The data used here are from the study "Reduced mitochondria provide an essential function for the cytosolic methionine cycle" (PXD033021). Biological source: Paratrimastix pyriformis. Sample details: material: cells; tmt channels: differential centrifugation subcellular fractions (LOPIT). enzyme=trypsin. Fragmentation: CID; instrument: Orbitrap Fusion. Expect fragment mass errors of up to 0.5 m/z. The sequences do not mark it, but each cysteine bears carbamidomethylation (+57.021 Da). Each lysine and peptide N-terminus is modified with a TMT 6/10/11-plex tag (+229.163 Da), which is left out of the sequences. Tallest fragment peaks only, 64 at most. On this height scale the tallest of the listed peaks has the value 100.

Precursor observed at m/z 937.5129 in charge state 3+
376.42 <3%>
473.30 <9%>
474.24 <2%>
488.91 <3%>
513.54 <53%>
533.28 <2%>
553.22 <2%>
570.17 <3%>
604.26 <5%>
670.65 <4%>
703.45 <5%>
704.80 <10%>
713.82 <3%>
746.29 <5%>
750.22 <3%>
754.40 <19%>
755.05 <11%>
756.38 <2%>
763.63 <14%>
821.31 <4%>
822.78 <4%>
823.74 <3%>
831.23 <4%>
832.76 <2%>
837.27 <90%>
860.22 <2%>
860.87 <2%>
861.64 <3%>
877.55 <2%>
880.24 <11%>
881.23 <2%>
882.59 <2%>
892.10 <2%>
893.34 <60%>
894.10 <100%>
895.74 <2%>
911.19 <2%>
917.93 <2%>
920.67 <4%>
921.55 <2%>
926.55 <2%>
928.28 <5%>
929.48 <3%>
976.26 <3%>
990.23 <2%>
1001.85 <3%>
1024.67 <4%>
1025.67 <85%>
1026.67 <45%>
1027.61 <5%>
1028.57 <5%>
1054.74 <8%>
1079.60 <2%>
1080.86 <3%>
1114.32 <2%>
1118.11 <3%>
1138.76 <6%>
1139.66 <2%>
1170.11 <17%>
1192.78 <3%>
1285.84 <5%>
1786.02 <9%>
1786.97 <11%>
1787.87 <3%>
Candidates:
  EHPDLLEEFSVFLPPGAVMPK - confident
Mods: only the fixed ones
Explained intensity: 65%
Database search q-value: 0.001
Protein: Transcriptional repressor protein-related (PAPYR_7860, A0ABQ8UC19)
Organism: Paratrimastix pyriformis
Stretches of unproven order: E1-L5, L6-E8, F9-S10, P14-A17
Interpreted peaks: y1 at 376.42, y2 at 473.30, y3 at 604.26, y4 at 703.45, y8 at 1025.67, y8++ at 513.54, y9 at 1138.76, y10 at 1285.84, b5 at 821.31, b8 at 1192.78, b10++ at 713.82, b11++ at 763.63, b12++ at 837.27, b13 at 1786.02, b13++ at 893.34, b17++ at 1054.74, b10-H2O++ at 704.80, b11-H2O++ at 754.40, y2 isotope at 474.24, y8 isotope at 1026.67, y9 isotope at 1139.66, b13 isotope at 1786.97